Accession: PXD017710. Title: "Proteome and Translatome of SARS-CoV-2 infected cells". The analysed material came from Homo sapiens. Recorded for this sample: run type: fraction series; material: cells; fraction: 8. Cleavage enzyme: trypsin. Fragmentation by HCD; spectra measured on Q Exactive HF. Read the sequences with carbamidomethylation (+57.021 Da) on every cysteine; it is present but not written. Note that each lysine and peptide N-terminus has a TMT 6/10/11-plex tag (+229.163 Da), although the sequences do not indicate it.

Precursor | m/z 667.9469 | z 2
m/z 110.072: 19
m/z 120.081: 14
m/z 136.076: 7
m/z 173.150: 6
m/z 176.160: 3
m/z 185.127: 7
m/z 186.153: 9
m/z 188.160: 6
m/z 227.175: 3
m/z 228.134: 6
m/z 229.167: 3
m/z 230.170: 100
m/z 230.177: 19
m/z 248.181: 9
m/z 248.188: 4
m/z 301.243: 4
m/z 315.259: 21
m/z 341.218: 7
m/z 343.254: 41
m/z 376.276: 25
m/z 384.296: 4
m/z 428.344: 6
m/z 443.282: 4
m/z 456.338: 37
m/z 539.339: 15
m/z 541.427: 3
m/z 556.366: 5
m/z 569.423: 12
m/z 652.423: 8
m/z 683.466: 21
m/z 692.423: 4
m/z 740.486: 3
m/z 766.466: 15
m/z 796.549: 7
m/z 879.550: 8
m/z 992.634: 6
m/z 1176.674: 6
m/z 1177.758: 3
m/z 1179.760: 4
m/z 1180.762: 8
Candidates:
1) LLINLYK - 99%
Mods: only the fixed ones; Calculated mass: 1333.8739 Da; Cleavages seen: 6 of 6
Peak identities: 136.076 Imm-Y, 227.175 int(LI), 228.134 int(IN), 230.170 whole tag, 315.259 a1, 341.218 int(LIN), 343.254 b1, 376.276 y1, 428.344 a2, 456.338 b2, 539.339 y2, 541.427 a3, 569.423 b3, 652.423 y3, 683.466 b4, 766.466 y4, 796.549 b5, 879.550 y5, 992.634 y6